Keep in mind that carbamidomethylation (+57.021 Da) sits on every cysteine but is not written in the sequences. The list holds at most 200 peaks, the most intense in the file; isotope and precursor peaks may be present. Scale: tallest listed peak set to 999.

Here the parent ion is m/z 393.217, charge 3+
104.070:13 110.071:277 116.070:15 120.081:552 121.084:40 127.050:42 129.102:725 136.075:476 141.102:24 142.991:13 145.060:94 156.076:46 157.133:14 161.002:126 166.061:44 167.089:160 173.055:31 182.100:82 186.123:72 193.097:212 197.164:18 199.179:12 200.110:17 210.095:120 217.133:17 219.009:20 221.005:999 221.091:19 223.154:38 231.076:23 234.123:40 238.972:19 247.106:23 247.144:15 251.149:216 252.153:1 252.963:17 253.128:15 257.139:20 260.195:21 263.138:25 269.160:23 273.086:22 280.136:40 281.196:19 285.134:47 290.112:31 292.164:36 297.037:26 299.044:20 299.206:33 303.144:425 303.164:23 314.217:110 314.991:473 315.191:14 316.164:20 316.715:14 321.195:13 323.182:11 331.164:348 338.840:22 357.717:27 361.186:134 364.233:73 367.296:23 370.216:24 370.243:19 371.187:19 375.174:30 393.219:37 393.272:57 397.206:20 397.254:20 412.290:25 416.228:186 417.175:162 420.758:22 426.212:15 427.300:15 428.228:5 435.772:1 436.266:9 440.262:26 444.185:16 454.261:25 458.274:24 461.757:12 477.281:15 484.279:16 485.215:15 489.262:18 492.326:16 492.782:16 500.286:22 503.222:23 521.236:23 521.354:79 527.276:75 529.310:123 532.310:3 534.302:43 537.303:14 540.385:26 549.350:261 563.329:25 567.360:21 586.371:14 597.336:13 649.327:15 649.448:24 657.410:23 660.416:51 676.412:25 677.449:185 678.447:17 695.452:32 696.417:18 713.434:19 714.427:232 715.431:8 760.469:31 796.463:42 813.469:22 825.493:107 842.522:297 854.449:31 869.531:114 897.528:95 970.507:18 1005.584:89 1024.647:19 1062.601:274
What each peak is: 303.144 y2 +HF | 416.228 y3 +L | 529.310 y4 +I | 657.410 y5 +K | 714.427 y6 +G | 357.717 y6 2+ | 842.522 y7 +K | 1005.584 y8 +Y | 1062.601 y9 +G | 173.055 b2 +DG | 521.236 b5 +YKG | 649.327 b6 +K | 285.134 y2-H2O | 825.493 y7-NH3 | 503.222 b5-H2O | 316.164 b6-H2O 2+ | 145.060 a2 | 299.206 internal-GKI | 314.217 internal-KGK | 364.233 internal-ILH | 412.290 internal-GKIL | 427.300 internal-KGKI | 477.281 internal-YKGK | 492.326 internal-KILH | 110.071 H immonium | 120.081 F immonium | 136.075 Y immonium | 121.084 F immonium iso1 | 715.431 y6 iso1
Top hit: DGYKGKILHF
Chance of being right: 99%
Molecular formula: C56H84N14O14 | Calculated mass: 1176.6291 Da | Share of listed intensity explained: 36% | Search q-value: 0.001 | Protein match: SWI/SNF-related matrix-associated actin-dependent regulator of chromatin subfamily A containing DEAD/H box 1 (SMARCAD1, Q9H4L7) | Residues: 383-392 | Residues the ladder does not order: H9-F10

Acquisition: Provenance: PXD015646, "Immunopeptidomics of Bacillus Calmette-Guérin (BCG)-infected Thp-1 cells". PMA-differentiated THP-1 cells infected with BCG-GFP; lysis, immunoprecipitation with W6/32 (HLA class I), acid elution, RP-HPLC cleanup into two pooled fractions (odd/even); nanoLC-MS/MS on Orbitrap Fusion Lumos, HCD, searched with no enzyme specificity. The sample: organism: Homo sapiens infected with Mycobacterium bovis BCG; strain: THP-1; material: macrophage-like cells (PMA-differentiated); treatment: infection with BCG-GFP; extract: HLA class I-bound peptides (W6/32 immunoprecipitation); fraction: pooled even HPLC fractions. Sample preparation did not include digestion with a protease. MS instrument: Orbitrap Fusion Lumos.